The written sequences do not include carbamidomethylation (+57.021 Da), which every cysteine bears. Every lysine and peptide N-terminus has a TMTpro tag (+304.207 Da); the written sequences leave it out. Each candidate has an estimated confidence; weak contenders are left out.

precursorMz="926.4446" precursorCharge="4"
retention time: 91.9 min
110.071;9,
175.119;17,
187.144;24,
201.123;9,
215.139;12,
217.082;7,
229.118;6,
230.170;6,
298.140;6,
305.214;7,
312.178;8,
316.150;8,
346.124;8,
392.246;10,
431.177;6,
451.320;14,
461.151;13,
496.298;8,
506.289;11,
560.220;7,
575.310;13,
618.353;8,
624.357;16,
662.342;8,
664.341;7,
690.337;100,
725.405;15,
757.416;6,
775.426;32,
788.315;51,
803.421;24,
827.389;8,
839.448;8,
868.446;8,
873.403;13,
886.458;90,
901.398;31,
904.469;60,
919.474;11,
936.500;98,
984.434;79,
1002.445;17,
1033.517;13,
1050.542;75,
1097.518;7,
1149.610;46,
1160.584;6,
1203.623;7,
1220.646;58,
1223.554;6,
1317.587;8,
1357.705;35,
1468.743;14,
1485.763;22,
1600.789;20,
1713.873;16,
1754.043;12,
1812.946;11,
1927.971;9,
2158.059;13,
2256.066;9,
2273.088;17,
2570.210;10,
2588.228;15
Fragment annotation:
ion	m/z
y_1	175.119
y_2	312.178
y_4	496.298
y_6	624.357
y_7	725.405
y_8	839.448
y_9	936.500
y_10	1050.542
y_11	1149.610
y_11 2+	575.310
y_12	1220.646
y_13	1357.705
y_14	1485.763
y_15	1600.789
y_16	1713.873
y_17	1812.946
y_18	1927.971
y_20	2158.059
y_21	2273.088
y_24	2588.228
b_1	392.246
b_2	506.289
b_4	788.315
b_5	901.398
b_6	1002.445
b_9	1317.587
y_9-NH3	919.474
y_10-NH3	1033.517
y_12-NH3	1203.623
y_14-NH3	1468.743
y_21-NH3	2256.066
y_24-H2O	2570.210
b_4-H3PO4	690.337
b_5-H3PO4	803.421
b_6-H3PO4	904.469
b_6-H2O	984.434
b_7-H2O	1097.518
a_5	873.403
int(IT-CO)	187.144
int(IS)	201.123
int(IT)	215.139
int(DT)	217.082
int(DI)	229.118
int(ISD-H2O)	298.140
int(ISD)	316.150
int(DTE)	346.124
int(SDID)	431.177
int(DTED)	461.151
imm H	110.071
intact tag	305.214
First choice: SNS(+79.97)DITISDIDTEDVLDQHAVNPNTGAALHR, probability 0.99
PTMs: phosphorylation on S3 | Monoisotopic mass: 3701.7495 Da | Precursor mass error: -0.1 ppm | Matched intensity: 84% | Bonds covered: 25 of 30 | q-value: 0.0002 | Species: Mus musculus | Measured neutral mass: 3701.749 Da | Residues the ladder does not order: S3-D4, S8-D9, T12-E13, G26-A27, A28-L29

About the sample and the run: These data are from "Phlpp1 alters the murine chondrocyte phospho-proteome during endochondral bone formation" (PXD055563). The biological source of the sample is Mus musculus. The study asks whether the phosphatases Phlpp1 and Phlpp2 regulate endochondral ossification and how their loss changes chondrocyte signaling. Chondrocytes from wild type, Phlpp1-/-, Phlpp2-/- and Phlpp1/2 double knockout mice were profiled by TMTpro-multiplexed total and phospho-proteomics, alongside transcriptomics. The sample: material: chondrocytes; extract: phosphopeptide enriched (Fe-NTA); fraction: 08. Enzymatic digestion was performed using trypsin. Tandem mass spectra were obtained on Orbitrap Fusion Lumos.